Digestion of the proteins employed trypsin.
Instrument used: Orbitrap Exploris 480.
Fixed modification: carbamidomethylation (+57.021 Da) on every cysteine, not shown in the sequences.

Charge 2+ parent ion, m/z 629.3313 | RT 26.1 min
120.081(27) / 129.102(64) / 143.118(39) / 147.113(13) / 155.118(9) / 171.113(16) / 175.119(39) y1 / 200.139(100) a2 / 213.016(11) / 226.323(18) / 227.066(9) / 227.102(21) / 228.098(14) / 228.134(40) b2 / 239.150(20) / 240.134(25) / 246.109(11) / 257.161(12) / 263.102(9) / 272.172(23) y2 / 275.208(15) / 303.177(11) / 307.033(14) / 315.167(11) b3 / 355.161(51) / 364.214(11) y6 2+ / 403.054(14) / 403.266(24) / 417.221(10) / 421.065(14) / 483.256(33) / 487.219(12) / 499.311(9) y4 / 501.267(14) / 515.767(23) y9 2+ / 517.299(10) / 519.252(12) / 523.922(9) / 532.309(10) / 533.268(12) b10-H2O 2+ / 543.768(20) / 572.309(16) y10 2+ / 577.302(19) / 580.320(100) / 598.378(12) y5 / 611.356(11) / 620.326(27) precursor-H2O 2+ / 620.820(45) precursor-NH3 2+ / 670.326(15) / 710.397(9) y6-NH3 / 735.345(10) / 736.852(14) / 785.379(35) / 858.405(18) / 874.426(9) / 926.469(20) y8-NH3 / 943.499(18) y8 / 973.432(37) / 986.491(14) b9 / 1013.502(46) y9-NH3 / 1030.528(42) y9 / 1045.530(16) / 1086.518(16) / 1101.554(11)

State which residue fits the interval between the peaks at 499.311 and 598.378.
A difference of 99.067 is observed; it matches valine (V), residue mass 99.068.

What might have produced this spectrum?
NLSSEEVARPR - 0.99